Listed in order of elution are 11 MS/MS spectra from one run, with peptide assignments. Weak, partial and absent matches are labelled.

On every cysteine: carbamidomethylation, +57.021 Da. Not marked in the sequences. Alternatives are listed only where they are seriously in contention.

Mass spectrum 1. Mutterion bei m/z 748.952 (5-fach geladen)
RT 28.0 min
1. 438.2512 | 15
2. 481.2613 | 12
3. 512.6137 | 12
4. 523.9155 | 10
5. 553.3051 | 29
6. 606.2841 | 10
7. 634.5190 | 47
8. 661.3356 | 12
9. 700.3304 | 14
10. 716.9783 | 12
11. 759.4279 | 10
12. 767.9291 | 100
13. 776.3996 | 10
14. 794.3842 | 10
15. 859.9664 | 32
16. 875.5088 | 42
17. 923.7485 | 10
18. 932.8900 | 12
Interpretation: no reliable match

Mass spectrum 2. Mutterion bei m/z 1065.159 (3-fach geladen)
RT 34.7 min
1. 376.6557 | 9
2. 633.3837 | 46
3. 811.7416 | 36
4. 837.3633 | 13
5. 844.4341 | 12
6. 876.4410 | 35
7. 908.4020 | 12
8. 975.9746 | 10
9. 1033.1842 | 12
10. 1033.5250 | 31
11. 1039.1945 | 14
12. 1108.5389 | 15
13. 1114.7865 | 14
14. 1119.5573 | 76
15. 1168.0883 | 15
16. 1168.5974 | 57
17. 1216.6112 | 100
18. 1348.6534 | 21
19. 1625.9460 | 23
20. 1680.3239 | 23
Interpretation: (ac)-S(ph)SAAEPPPPPPPESAPSKPAASIASGGSNSSNK (low, 40%); alternatively (ac)-SS(ph)AAEPPPPPPPESAPSKPAASIASGGSNSSNK (very low, 20%)
Too few site-determining ions to place the modification firmly.
Assignments (best match):
* 837.3633 = y9
* 908.4020 = y10
* 1108.5389 = y12
* 1119.5573 = y24^2
* 1168.0883 = y25^2
* 1216.6112 = y26^2

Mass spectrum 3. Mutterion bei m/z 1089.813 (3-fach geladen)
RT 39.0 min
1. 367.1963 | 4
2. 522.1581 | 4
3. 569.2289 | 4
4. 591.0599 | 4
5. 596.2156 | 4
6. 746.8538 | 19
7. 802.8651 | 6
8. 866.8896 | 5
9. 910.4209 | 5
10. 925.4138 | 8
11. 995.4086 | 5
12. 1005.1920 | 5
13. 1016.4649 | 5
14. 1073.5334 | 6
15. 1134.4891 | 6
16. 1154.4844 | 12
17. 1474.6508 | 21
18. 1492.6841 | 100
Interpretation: QTNNQNWGS(ph)QPIAQQPLQGGDHSGNYGYK (low, 55%); alternatively QT(ph)NNQNWGSQPIAQQPLQGGDHSGNYGYK (very low, 5%)
Too few site-determining ions to place the modification firmly.
Assignments (best match):
* 367.1963 = y3
* 925.4138 = y8
* 1154.4844 = y11
* 1492.6841 = y14
* 746.8538 = y14^2
* 910.4209 = y17^2
* 1474.6508 = y14-H2O
* 569.2289 = b5-NH3

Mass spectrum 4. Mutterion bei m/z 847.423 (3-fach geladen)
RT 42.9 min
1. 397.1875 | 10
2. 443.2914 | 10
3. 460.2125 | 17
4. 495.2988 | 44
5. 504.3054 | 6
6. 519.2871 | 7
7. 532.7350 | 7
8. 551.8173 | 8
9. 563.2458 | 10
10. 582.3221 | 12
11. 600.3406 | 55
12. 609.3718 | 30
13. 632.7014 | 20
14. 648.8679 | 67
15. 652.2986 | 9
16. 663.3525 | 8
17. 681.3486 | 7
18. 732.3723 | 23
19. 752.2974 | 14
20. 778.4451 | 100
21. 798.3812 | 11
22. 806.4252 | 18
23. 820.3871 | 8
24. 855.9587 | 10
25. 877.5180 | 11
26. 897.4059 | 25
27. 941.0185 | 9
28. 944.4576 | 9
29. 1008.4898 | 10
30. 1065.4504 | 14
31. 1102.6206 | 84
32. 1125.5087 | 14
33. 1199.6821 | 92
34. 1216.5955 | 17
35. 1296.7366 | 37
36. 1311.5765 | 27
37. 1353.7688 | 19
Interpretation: NLSPTPAS(ph)PNQGPPPQVPVSPGPPK (very low, 35%); alternatively NLS(ph)PTPASPNQGPPPQVPVSPGPPK (very low, 30%); alternatively NLSPT(ph)PASPNQGPPPQVPVSPGPPK (very low, 20%)
Too few site-determining ions to place the modification firmly.
Assignments (best match):
* 495.2988 = y5
* 582.3221 = y6
* 778.4451 = y8
* 877.5180 = y9
* 1102.6206 = y11
* 551.8173 = y11^2
* 1199.6821 = y12
* 600.3406 = y12^2
* 1296.7366 = y13
* 648.8679 = y13^2
* 1353.7688 = y14
* 681.3486 = b7
* 663.3525 = b7-H2O

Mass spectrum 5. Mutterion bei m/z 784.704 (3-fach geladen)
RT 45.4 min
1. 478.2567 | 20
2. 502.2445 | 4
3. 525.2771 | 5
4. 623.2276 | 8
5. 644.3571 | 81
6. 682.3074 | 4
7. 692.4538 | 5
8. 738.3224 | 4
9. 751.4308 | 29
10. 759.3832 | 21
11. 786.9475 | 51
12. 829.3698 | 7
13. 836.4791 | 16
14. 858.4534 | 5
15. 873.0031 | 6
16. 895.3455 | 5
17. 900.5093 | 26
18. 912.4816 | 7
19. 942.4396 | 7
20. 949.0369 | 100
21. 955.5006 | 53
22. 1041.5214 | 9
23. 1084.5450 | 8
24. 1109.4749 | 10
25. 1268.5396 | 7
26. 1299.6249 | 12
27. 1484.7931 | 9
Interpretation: TGLS(ph)IRSSQEEEPVDPQLMR (very low, 30%); alternatively TGLSIRS(ph)SQEEEPVDPQLMR (very low, 20%); alternatively TGLSIRSS(ph)QEEEPVDPQLMR (very low, 20%); alternatively T(ph)GLSIRSSQEEEPVDPQLMR (very low, 20%)
Too few site-determining ions to place the modification firmly.
Assignments (best match):
* 644.3571 = y5
* 759.3832 = y6
* 858.4534 = y7
* 955.5006 = y8
* 478.2567 = y8^2
* 1084.5450 = y9
* 1268.5396 = b11
* 912.4816 = b9-H3PO4
* 1041.5214 = b10-H3PO4
* 1299.6249 = b12-H3PO4

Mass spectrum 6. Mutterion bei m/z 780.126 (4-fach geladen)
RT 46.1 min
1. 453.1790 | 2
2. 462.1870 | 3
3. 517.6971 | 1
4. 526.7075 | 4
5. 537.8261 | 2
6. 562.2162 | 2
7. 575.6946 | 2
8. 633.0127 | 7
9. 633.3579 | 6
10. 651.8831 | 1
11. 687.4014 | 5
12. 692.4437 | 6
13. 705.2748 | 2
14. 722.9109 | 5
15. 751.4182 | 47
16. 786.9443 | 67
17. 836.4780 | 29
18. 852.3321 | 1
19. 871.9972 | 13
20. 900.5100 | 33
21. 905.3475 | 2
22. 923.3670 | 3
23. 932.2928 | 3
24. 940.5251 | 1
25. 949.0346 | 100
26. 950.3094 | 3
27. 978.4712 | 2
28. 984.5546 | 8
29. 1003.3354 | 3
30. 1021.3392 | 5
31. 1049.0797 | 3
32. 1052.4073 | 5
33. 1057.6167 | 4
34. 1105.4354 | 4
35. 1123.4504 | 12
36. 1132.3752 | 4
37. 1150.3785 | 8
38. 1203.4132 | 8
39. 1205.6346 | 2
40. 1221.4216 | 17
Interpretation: EMAHGS(ph)QEAEAPGAVAGAAEVPREPPILPR (high, 90%)
Assignments:
* 692.4437 = y6
* 537.8261 = y9^2
* 651.8831 = y11^2
* 687.4014 = y12^2
* 722.9109 = y13^2
* 751.4182 = y14^2
* 786.9443 = y15^2
* 836.4780 = y16^2
* 871.9972 = y17^2
* 900.5100 = y18^2
* 949.0346 = y19^2
* 984.5546 = y20^2
* 1049.0797 = y21^2
* 950.3094 = b8
* 1021.3392 = b9
* 1150.3785 = b10
* 575.6946 = b10^2
* 1221.4216 = b11
* 1057.6167 = y9-NH3
* 940.5251 = y19-NH3^2
* 852.3321 = b8-H3PO4
* 932.2928 = b8-H2O
* 923.3670 = b9-H3PO4
* 1003.3354 = b9-H2O
* 462.1870 = b9-H3PO4^2
* 1052.4073 = b10-H3PO4
* 1132.3752 = b10-H2O
* 526.7075 = b10-H3PO4^2
* 1123.4504 = b11-H3PO4
* 1203.4132 = b11-H2O
* 562.2162 = b11-H3PO4^2

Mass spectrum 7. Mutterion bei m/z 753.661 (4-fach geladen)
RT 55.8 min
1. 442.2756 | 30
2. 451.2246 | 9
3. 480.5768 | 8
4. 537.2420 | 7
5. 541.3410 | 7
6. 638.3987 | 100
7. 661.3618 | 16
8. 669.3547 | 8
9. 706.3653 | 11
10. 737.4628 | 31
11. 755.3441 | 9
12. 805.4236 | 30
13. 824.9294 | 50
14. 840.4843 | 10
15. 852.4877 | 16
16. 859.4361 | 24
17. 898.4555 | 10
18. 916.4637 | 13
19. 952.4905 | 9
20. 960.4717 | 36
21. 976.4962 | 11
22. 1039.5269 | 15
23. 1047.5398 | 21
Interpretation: S(ph)KPIPIMPASPQKGHAVNLLDVPVPVAR (very low, 30%); alternatively SKPIPIMPAS(ph)PQKGHAVNLLDVPVPVAR (very low, 30%)
Too few site-determining ions to place the modification firmly.
Assignments (best match):
* 442.2756 = y4
* 541.3410 = y5
* 638.3987 = y6
* 737.4628 = y7
* 852.4877 = y8

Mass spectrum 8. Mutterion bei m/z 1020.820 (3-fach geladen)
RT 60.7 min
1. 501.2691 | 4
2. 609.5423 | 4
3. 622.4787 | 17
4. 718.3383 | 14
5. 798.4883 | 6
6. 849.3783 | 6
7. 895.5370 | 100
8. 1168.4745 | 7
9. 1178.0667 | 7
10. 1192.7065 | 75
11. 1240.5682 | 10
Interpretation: KTQEQDEEVGLGT(ph)EEDPSLPALLTQPR (very low, 30%); alternatively KT(ph)QEQDEEVGLGTEEDPSLPALLTQPR (very low, 25%)
Too few site-determining ions to place the modification firmly.
Assignments (best match):
* 501.2691 = y4
* 798.4883 = y7
* 895.5370 = y8
* 1192.7065 = y11
* 1240.5682 = b11-NH3

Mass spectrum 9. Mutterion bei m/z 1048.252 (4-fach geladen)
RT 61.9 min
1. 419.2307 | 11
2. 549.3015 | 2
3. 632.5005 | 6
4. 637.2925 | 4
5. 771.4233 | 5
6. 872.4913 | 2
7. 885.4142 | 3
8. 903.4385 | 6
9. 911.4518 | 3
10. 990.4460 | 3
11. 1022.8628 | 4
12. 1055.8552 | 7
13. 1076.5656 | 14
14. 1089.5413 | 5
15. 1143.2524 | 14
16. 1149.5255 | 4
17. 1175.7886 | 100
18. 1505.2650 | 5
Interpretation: TVS(ph)SPIPYTPSPSSSRPIS(ph)PGLSYASHTVGFTPPTSLTR (very low, 10%); alternatively TVS(ph)SPIPYTPS(ph)PSSSRPISPGLSYASHTVGFTPPTSLTR (very low, 5%); alternatively T(ph)VSSPIPYTPSPSSSRPIS(ph)PGLSYASHTVGFTPPTSLTR (very low, 5%); alternatively TVS(ph)S(ph)PIPYTPSPSSSRPISPGLSYASHTVGFTPPTSLTR (very low, 5%)
Too few site-determining ions to place the modification firmly.
Assignments (best match):
* 771.4233 = y7
* 872.4913 = y8
* 1076.5656 = y10
* 911.4518 = y17^2

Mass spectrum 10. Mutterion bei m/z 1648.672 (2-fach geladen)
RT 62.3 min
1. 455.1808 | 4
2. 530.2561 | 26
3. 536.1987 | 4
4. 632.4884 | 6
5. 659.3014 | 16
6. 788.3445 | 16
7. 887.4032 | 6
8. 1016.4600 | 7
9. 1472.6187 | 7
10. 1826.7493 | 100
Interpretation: YQDEVFGGFVTEPQEES(ph)EEEVEEPEER (high, 90%)
Assignments:
* 530.2561 = y4
* 659.3014 = y5
* 788.3445 = y6
* 887.4032 = y7
* 1016.4600 = y8
* 536.1987 = b4
* 1472.6187 = y12-H3PO4
* 1826.7493 = y15-H3PO4

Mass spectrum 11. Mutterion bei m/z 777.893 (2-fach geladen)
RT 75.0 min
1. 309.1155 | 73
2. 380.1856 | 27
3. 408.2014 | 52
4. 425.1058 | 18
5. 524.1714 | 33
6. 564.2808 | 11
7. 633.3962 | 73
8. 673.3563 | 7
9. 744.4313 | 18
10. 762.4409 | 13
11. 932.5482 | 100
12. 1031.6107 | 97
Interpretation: (ac)-SS(ph)QVVGIEPLYIK (moderate, 70%); alternatively (ac)-S(ph)SQVVGIEPLYIK (very low, 20%)
Too few site-determining ions to place the modification firmly.
Assignments (best match):
* 633.3962 = y5
* 762.4409 = y6
* 932.5482 = y8
* 1031.6107 = y9
* 425.1058 = b3
* 524.1714 = b4
* 744.4313 = y6-H2O

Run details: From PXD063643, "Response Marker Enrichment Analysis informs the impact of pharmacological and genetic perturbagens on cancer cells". Organism of origin: Homo sapiens. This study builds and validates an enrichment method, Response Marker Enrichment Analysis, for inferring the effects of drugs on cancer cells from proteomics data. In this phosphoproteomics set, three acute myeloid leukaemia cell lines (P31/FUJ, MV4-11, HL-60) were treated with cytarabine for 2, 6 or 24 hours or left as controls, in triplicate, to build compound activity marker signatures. The sample: strain: HL-60; material: acute myeloid leukaemia cell line cells; health: acute myeloid leukaemia; treatment: cytarabine; dose: 2 µM; time: 6 h; extract: phosphopeptide enrichment (TiO2). Proteolysis: trypsin. For these measurements the instrument was Q Exactive.